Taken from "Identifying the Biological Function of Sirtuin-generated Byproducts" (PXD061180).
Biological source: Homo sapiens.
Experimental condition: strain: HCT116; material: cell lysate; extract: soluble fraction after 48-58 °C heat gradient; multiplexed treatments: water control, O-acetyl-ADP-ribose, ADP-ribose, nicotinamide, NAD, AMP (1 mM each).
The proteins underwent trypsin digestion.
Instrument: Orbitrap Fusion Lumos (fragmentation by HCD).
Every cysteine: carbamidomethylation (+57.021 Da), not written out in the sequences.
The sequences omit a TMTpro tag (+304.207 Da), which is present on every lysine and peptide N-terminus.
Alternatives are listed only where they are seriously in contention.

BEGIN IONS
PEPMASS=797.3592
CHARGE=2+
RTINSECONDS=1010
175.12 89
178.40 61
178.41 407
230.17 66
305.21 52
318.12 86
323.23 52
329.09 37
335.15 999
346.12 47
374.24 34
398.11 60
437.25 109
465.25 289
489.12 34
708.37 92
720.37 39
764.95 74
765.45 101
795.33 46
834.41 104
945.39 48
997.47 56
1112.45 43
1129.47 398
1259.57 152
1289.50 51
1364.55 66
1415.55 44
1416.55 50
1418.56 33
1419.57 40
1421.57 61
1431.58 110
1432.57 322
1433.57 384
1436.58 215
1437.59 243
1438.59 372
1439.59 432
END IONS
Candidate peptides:
1) CPSANYFDCR	99%
Precursor error: +0.1 ppm
Explained intensity: 41%
Bond coverage: 7 of 9
Measured neutral mass: 1592.704 Da
Order not fixed by the main ion series: P2-S3, F7-D8
Peak assignments: y1 (175.12) | whole tag (305.21) | y2-17 (318.12) | y2 (335.15) | a1 (437.25) | b1 (465.25) | b4 (720.37) | b5 (834.41) | y7 (945.39) | b6 (997.47) | y9-17 (1112.45) | y9 (1129.47) | b8 (1259.57)